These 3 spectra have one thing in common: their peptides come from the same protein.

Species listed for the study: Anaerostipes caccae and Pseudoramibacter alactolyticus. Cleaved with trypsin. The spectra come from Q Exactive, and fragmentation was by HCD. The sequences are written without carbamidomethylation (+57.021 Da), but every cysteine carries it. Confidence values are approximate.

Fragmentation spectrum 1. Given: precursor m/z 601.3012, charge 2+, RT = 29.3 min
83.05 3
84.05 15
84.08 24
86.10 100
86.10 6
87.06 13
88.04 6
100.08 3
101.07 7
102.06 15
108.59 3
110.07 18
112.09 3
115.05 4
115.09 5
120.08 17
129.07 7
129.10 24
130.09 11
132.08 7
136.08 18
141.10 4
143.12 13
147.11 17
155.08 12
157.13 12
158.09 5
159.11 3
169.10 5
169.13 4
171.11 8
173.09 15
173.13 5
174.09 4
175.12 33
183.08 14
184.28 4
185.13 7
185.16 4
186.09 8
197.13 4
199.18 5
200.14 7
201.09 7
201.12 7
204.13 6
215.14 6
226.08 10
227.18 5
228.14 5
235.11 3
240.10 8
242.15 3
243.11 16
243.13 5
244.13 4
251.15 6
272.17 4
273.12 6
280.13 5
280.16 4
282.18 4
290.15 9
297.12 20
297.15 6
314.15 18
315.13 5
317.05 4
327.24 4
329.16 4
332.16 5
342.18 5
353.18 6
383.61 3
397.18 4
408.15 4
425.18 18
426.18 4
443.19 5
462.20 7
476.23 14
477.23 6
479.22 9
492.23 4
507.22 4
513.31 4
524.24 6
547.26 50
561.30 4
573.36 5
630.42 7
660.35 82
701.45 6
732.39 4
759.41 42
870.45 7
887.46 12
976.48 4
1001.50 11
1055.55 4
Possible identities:
* EANQVLAWDR (confident)
Interpreted peaks:
- imm. E-H2O, 84.05
- imm. L/I, 86.10
- imm. N, 87.06
- imm. D, 88.04
- imm. Q, 101.07
- a1, 102.06
- imm. R-NH3, 112.09
- int(LA-CO), 157.13
- y1-NH3, 158.09
- a2, 173.09
- y1, 175.12
- b2-H2O, 183.08
- int(LA), 185.13
- int(AN), 186.09
- int(QV-CO), 200.14
- b2, 201.09
- int(QV), 228.14
- int(NQ), 243.11
- y2-NH3, 273.12
- y2, 290.15
- b3-H2O, 297.12
- int(ANQ), 314.15
- b3, 315.13
- int(NQV), 342.18
- b4-H2O, 425.18
- b4, 443.19
- y3, 476.23
- b5-H2O, 524.24
- y4, 547.26
- y5, 660.35
- y6, 759.41
- y7-NH3, 870.45

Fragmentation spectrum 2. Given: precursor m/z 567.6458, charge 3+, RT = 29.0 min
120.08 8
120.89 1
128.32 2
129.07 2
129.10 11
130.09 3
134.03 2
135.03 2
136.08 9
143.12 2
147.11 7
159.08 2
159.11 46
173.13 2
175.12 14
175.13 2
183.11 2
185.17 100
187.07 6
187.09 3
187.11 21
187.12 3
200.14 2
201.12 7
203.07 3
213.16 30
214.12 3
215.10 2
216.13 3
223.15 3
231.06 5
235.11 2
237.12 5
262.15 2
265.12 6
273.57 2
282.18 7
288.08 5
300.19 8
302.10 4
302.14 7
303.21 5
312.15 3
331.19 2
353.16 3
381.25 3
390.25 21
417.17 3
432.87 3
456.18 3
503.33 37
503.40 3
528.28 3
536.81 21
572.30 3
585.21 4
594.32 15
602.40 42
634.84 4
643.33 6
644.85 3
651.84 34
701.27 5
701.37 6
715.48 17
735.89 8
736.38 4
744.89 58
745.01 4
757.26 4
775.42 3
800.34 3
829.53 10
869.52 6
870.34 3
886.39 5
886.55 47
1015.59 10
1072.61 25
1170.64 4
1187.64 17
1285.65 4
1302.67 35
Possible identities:
* VISVDDGEGNIVLSKR (confident)
Interpreted peaks:
- int(GE-CO), 159.08
- int(SV-CO), 159.11
- int(IS-CO), 173.13
- y1, 175.12
- int(IS-H2O), 183.11
- a2, 185.17
- int(GE), 187.07
- int(SV), 187.11
- int(IS), 201.12
- int(DD-CO), 203.07
- b2, 213.16
- int(VD), 215.10
- int(SK), 216.13
- int(DD), 231.06
- b3-H2O, 282.18
- int(DDG), 288.08
- b3, 300.19
- int(SVD), 302.14
- y2, 303.21
- b4-H2O, 381.25
- y3, 390.25
- y4, 503.33
- y10 2+, 536.81
- y11 2+, 594.32
- y5, 602.40
- y12-NH3 2+, 643.33
- y12 2+, 651.84
- y13 2+, 701.37
- y6, 715.48
- y14-H2O 2+, 735.89
- y14-NH3 2+, 736.38
- y14 2+, 744.89
- y7, 829.53
- y8-NH3, 869.52
- y8, 886.55
- y9, 1015.59
- y10, 1072.61
- y11, 1187.64
- y12-NH3, 1285.65
- y12, 1302.67

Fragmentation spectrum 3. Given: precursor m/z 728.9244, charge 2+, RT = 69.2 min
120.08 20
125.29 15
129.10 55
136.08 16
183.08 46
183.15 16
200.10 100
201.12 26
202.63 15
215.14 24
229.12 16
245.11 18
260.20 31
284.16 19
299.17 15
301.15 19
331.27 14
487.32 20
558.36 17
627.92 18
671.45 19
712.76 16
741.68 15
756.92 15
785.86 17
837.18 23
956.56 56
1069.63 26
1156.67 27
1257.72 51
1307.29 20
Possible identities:
* AQTSLGDLLANLKL (confident)
Interpreted peaks:
- b2-NH3, 183.08
- b2, 200.10
- y2, 260.20
- int(LAN), 299.17
- b3, 301.15
- y4, 487.32
- y5, 558.36
- y6, 671.45
- y9, 956.56

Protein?
S1 RNA binding domain protein (ANACAC_00921, B0MBX8, Anaerostipes caccae).

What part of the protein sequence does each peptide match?
VISVDDGEGNIVLSKR (86-101), EANQVLAWDR (102-111), AQTSLGDLLANLKL (296-309).

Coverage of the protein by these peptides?
Covered residues: 40/309 (13%).